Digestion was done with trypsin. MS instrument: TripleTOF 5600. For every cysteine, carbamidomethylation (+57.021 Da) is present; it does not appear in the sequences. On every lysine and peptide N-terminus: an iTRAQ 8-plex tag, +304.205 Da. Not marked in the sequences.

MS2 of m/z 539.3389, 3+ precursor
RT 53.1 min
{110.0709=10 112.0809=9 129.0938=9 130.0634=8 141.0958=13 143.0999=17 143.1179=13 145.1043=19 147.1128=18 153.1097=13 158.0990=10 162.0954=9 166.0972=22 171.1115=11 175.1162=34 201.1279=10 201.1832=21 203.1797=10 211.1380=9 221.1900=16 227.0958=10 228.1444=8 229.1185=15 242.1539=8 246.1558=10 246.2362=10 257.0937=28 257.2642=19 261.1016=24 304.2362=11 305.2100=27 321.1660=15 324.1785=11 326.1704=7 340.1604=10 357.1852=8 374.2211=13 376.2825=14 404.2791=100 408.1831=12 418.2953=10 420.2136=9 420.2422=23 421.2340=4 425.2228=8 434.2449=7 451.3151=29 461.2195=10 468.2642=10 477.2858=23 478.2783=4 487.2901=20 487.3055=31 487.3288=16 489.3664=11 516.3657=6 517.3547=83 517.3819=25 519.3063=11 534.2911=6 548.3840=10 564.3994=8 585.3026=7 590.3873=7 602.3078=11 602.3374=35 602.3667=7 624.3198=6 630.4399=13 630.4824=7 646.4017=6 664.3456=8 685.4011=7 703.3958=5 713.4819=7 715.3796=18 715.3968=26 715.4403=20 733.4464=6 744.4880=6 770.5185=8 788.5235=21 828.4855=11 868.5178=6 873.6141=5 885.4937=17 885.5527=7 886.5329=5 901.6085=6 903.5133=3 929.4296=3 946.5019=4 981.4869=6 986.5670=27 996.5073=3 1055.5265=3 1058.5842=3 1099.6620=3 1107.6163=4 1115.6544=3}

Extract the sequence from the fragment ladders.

The neutral mass of the precursor (m/z 539.3389, 3+) is 1614.995 Da.

Beginning at water plus a proton (19.018), read the y ions from the C-terminus:
y1 175.1162: +156.0984 = R
y2 246.1558: +71.0396 = A
y3 374.2211: +128.0653 = Q
y4 487.3055: +113.0844 = L/I
y5 602.3374: +115.0319 = D
y? 986.5670: +384.2296 = a gap, left open
y? 1099.6620: +113.0950 = L/I
The gap from the last y ion to the whole peptide (MH+) is 516.34, which corresponds to a mass that would fit L/I + V, after taking off the terminal +304.21

b series, read from the N-terminus, starting from a proton (1.007):
b1 404.2791: +403.2718 = V with the terminal +304.21
b3 630.4399: +226.1608 = tentatively L/I + L/I
b5 788.5235: +158.0836 = a mass that would fit A + S, or G + T
b6 901.6085: +113.0850 = L/I

From b 404.2791, y 1099.6620 and the neutral mass: 113.07 = L/I
From b 901.6085, y 602.3374 and the neutral mass: 113.06 = L/I

That gives VLL(158.0836 Da)LLDLQAR; these steps do not settle the rest. L is written for L/I.

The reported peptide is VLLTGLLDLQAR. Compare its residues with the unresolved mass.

158.0836 Da is TG, whose residues add up to 158.069.
Total: 1614.998 Da calculated, 1614.995 Da from the precursor.

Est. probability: 99%
Fragment annotation: 404.2791 b1; 602.3374 y5; 175.1162 y1; 487.3055 y4; 986.5670 y9; 715.3968 y6; 788.5235 b5; 376.2825 a1; 630.4399 b3; 374.2211 y3; 489.3664 a2; 828.4855 y7; 246.1558 y2; 228.1444 y2-H2O; 357.1852 y3-NH3; 770.5185 b5-H2O; 713.4819 b4-H2O; 585.3026 y5-NH3; 901.6085 b6; 873.6141 a6; 1099.6620 y10